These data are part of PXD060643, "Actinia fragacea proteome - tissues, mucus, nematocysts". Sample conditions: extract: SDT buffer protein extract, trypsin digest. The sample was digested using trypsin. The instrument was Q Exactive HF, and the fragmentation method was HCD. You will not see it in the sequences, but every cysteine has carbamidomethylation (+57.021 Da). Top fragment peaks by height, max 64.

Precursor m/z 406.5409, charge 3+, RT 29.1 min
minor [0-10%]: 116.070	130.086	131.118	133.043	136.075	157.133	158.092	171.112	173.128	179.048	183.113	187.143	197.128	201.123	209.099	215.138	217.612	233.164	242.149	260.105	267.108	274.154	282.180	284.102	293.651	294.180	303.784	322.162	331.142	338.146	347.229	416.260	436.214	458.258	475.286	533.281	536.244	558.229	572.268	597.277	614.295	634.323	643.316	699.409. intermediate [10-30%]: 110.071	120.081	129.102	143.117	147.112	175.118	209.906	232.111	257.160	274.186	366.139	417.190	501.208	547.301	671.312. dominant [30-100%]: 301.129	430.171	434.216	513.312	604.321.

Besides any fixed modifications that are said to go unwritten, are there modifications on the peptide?
No, none to report.

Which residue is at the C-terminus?
R = arginine.

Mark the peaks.
| m/z | ion |
|---|---|
| 175.118 | y1 |
| 274.186 | y2 |
| 434.216 | y3 |
| 217.612 | y3++ |
| 547.301 | y4 |
| 274.154 | y4++ |
| 604.321 | y5 |
| 301.129 | b2 |
| 430.171 | b3 |
| 501.208 | b4 |
| 614.295 | b5 |
| 671.312 | b6 |
| 158.092 | y1-NH3 |
| 257.160 | y2-NH3 |
| 417.190 | y3-NH3 |
| 209.099 | y3-NH3++ |
| 643.316 | a6 |
| 143.117 | internal LG-CO |
| 171.112 | internal LG |
| 232.111 | internal CV-CO |
| 242.149 | internal ALG |
| 260.105 | internal CV |
| 267.108 | internal HE |
| 331.142 | internal GLC |
| 338.146 | internal HEA |
| 110.071 | imm. H |
| 133.043 | imm. C(cam) |
| 136.075 | imm. Y |

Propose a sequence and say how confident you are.
YHEALGLCVR
P(correct): 99%

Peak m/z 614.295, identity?
m/z 614.295 is labelled b5, which refers to the first 5 residues (YHEAL), charge 1+.

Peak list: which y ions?
y1, y2, y3, y4 and y5.

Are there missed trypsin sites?
No, none.

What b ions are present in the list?
b2, b3, b4, b5 and b6.